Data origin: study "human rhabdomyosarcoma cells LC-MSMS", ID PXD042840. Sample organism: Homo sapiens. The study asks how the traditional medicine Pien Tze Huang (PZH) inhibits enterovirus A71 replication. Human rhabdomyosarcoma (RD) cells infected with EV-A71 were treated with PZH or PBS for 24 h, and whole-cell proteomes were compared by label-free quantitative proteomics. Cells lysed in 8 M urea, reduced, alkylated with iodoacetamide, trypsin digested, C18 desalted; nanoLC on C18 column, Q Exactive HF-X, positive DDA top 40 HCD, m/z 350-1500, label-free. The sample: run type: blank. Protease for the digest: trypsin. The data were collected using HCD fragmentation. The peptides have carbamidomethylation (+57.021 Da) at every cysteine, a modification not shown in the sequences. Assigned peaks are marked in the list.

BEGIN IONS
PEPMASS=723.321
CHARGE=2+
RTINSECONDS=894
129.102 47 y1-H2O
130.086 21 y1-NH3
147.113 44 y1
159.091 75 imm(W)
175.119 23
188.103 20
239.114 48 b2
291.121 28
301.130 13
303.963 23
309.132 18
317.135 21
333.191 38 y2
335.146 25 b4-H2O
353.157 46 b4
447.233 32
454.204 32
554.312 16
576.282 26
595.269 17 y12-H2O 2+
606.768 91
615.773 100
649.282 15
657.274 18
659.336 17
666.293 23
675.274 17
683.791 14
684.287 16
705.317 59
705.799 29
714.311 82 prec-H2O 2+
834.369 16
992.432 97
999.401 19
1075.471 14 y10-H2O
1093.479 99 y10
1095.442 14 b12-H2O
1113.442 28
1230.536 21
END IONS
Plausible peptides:
1. HTGGGR[Deamidated]ESGSDAWK (0.40)